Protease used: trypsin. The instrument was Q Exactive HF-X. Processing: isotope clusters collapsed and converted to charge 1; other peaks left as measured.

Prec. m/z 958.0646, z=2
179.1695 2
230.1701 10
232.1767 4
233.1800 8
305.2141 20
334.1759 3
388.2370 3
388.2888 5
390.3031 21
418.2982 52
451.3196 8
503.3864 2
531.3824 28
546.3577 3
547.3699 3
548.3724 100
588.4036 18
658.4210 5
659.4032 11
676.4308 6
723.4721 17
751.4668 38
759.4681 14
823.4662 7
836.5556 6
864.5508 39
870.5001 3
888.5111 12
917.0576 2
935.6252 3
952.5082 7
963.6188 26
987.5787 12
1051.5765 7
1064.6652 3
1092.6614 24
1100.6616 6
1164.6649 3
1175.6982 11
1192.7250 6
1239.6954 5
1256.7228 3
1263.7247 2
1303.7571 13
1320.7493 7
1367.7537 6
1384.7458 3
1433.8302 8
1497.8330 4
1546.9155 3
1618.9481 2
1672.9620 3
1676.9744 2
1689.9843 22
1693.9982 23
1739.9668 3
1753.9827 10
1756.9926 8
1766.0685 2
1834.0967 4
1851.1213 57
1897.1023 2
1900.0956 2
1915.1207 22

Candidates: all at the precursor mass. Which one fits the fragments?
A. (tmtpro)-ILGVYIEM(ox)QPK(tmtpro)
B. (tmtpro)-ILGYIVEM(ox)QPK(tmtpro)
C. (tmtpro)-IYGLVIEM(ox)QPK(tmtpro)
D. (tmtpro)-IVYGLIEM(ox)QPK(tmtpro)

B; (tmtpro)-ILGYIVEM(ox)QPK(tmtpro). Matching b and y ions: 14 for A, 18 for B, 13 for C and 11 for D.

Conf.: confident, 99%
Peak identities: 305.2141 is tag ion | 334.1759 is int(LGY) | 390.3031 is a_1 | 418.2982 is b_1 | 451.3196 is y_1 | 503.3864 is a_2 | 531.3824 is b_2 | 548.3724 is y_2 | 588.4036 is b_3 | 658.4210 is y_3-H2O | 659.4032 is y_3-NH3 | 676.4308 is y_3 | 723.4721 is a_4 | 751.4668 is b_4 | 759.4681 is y_4-CH4SO | 823.4662 is y_4 | 836.5556 is a_5 | 864.5508 is b_5 | 888.5111 is y_5-CH4SO | 935.6252 is a_6 | 952.5082 is y_5 | 963.6188 is b_6 | 987.5787 is y_6-CH4SO | 1051.5765 is y_6 | 1064.6652 is a_7 | 1092.6614 is b_7 | 1100.6616 is y_7-CH4SO | 1164.6649 is y_7 | 1175.6982 is b_8-CH4SO | 1239.6954 is b_8 | 1263.7247 is y_8-CH4SO | 1303.7571 is b_9-CH4SO | 1320.7493 is y_9-CH4SO | 1367.7537 is b_9 | 1384.7458 is y_9 | 1433.8302 is y_10-CH4SO | 1497.8330 is y_10 | 1915.1207 is p